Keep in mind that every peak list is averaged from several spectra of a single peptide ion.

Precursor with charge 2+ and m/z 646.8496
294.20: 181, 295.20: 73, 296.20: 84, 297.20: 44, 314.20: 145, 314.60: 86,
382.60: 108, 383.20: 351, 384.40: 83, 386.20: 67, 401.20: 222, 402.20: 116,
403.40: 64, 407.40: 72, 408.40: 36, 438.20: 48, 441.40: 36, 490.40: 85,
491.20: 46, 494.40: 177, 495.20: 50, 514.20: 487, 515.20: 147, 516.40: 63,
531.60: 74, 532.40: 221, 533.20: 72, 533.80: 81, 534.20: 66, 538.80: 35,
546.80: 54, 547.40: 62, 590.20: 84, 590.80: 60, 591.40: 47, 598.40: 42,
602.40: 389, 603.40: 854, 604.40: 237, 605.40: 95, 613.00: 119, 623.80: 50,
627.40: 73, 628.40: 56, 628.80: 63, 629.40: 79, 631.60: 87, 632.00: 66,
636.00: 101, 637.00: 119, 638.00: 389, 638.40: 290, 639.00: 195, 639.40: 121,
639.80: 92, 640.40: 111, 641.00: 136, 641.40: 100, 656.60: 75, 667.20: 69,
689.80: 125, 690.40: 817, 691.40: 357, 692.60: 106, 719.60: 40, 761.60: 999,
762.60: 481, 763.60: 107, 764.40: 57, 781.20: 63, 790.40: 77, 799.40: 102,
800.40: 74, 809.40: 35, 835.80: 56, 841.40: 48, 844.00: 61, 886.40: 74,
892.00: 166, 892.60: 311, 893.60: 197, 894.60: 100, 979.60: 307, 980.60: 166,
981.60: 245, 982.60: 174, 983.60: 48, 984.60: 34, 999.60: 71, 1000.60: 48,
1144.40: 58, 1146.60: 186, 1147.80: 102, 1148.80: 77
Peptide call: (+42.01)-ASLSMAPVSIFK
Certainty: 99%
PTMs: acetylation on the N-terminus | Monoisotopic mass: 1291.6846 Da | Matched intensity: 61% | Bonds covered: 8 of 11
Peaks accounted for:
* 294.20 = y2
* 407.40 = y3
* 494.40 = y4
* 690.40 = y6
* 761.60 = y7
* 892.60 = y8
* 979.60 = y9
* 490.40 = y9(2+)
* 314.20 = b3
* 401.20 = b4
* 532.40 = b5
* 603.40 = b6
* 799.40 = b8
* 886.40 = b9
* 999.60 = b10
* 1146.60 = b11
* 296.20 = b3-18
* 383.20 = b4-18
* 514.20 = b5-18
* 981.60 = b10-18
* 638.00 = p-18(2+)
* 384.40 = b4-18+i
* 495.20 = y4+i
* 515.20 = b5-18+i
* 604.40 = b6+i
* 691.40 = y6+i
* 762.60 = y7+i
* 893.60 = y8+i
* 980.60 = y9+i
* 982.60 = b10-18+i
* 1000.60 = b10+i

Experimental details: The sample analysed here came from Danio rerio. Peptides were fragmented with CID. Fragment m/z values are accurate only to about 0.5.